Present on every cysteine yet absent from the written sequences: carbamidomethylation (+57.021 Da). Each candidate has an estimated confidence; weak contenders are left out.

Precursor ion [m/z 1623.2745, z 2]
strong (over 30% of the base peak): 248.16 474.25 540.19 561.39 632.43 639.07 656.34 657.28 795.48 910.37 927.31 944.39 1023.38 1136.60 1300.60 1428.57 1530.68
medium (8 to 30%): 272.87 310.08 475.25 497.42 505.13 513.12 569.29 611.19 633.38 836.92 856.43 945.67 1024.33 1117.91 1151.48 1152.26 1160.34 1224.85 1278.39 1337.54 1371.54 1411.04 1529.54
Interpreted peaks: y2 at 248.16, b3 at 272.87, y4 at 474.25, y4 M+1 at 475.25, b6-NH3 at 540.19, y5 at 561.39, y6 at 632.43, y6 M+1 at 633.38, b7 at 656.34, y7 at 795.48, y8 at 910.37, b9-NH3 at 927.31, b9 at 944.39, y9 at 1023.38, y10 at 1136.60, y20 2+ at 1151.48, b13-H2O at 1337.54, y12 at 1428.57, y13 at 1529.54
Putative peptide: SGQIGNVCQPNSLM(+15.99)TLTEYLLDYASPETK
Confidence: very high, 99%
Modified residues: oxidation on M14; Calculated mass: 3244.5268 Da; Precursor mass error: +2.4 ppm; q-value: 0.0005; Protein: Iron-only hydrogenase maturation rSAM protein HydG (hydG, D6GSQ0); Location: 407-435; Protein's organism: Filifactor alocis; Observed mass: 3244.534 Da; Order not fixed by the main ion series: S1-Q3, I4-V7, C8-Q9, P10-L16, E18-Y19, P26-E27, T28-K29

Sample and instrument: The biological material was derived from Filifactor alocis. Sample conditions: material: cells; medium: fastidious anaerobe agar; time: 3 days; extract: tryptic digest (PreOmics iST). The sample was digested using trypsin. For these measurements the instrument was Orbitrap Fusion and fragmentation was done by HCD. MS2 resolution: low (0.5 m/z tolerance).